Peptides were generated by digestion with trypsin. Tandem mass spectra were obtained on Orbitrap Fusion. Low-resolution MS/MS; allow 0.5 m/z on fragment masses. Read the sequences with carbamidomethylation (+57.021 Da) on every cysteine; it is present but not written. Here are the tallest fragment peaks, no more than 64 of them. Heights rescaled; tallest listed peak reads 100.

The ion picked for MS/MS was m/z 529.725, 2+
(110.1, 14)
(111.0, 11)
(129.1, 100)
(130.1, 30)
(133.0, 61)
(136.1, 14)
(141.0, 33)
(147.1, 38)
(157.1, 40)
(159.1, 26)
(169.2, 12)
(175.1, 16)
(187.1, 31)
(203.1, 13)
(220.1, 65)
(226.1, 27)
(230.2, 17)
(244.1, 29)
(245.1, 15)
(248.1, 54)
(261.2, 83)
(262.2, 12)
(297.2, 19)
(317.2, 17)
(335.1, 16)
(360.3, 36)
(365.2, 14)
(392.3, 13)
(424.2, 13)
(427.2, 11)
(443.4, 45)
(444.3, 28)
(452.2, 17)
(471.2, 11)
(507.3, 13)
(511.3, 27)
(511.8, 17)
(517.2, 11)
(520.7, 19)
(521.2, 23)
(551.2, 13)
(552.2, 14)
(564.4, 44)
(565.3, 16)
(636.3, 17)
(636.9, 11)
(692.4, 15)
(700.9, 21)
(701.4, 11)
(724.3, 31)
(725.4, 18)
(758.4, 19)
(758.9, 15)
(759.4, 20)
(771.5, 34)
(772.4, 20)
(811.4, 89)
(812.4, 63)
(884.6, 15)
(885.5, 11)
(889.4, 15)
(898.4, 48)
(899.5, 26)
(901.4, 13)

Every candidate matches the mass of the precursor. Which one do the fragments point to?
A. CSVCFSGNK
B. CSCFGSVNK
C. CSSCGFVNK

C

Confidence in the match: confident
Marked peaks:
129.1	y1-H2O
133.0	a1
147.1	y1
220.1	a2
230.2	b2-H2O
244.1	y2-NH3
248.1	b2
261.2	y2
317.2	b3-H2O
335.1	b3
360.3	y3
507.3	y4
520.7	precursor-H2O²⁺
552.2	b5
564.4	y5
565.3	y5 iso1
724.3	y6
725.4	y6 iso1
811.4	y7
898.4	y8
899.5	y8 iso1